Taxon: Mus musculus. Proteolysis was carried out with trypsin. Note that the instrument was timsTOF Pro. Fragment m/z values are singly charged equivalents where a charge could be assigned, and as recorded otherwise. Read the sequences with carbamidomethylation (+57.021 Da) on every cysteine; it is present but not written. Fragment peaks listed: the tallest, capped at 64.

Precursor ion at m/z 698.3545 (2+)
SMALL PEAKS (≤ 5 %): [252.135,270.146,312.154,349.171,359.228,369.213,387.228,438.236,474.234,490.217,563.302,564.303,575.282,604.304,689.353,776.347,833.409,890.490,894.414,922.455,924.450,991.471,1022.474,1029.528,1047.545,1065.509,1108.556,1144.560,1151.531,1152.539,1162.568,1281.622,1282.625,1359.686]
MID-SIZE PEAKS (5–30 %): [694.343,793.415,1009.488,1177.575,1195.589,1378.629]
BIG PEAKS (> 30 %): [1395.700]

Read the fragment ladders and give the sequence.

A precursor at m/z 698.3545 with charge 2+ means a neutral mass of 1394.694 Da.

Starting from water plus a proton (19.018), the y series reads from the C-terminus:
y ion 349.171: +330.153 = a gap that this step does not resolve
y ion 563.302: +214.131 = perhaps L/I + T (order unknown)
y ion 694.343: +131.041 = M
y ion 793.415: +99.072 = V
y ion 922.455: +129.040 = E
y ion 1009.488: +87.033 = S
y ion 1108.556: +99.068 = V
y ion 1195.589: +87.033 = S
y ion 1282.625: +87.036 = S
From: last y ion; to: whole peptide (MH+); difference: 113.08 = L/I

b series, N-terminal end first, starting from the mass of a proton (1.007):
b ion 387.228: +386.221 = a gap that this step does not resolve
b ion 833.409: +446.181 = a gap that this step does not resolve
b ion 1047.545: +214.136 = perhaps L/I + T (order unknown)
b ion 1162.568: +115.023 = D
From the last b ion to the whole peptide (MH+, less water): 215.12 = perhaps K + S (order unknown)

That gives LSSVSEVM<gap 214.136>D<gap 215.12>; these steps do not settle the rest. Read L as L or I.

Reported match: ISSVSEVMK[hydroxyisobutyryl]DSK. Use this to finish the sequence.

Gap 214.136 -> K[hydroxyisobutyryl] (214.132)
Gap 215.12 -> SK (215.127)
Whole peptide: calculated 1394.696 Da, measured 1394.694.

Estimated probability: 90%
Assigned peaks: {"b3-18": 270.146, "y3": 349.171, "a4": 359.228, "b4-18": 369.213, "b4": 387.228, "y4": 563.302, "parent-18(2+)": 689.353, "y5": 694.343, "y6": 793.415, "b8": 833.409, "y7": 922.455, "y8-18": 991.471, "y8": 1009.488, "b9-18": 1029.528, "b9": 1047.545, "y9": 1108.556, "b10-18": 1144.560, "b10": 1162.568, "y10-18": 1177.575, "y10": 1195.589, "y11": 1282.625, "parent": 1395.700}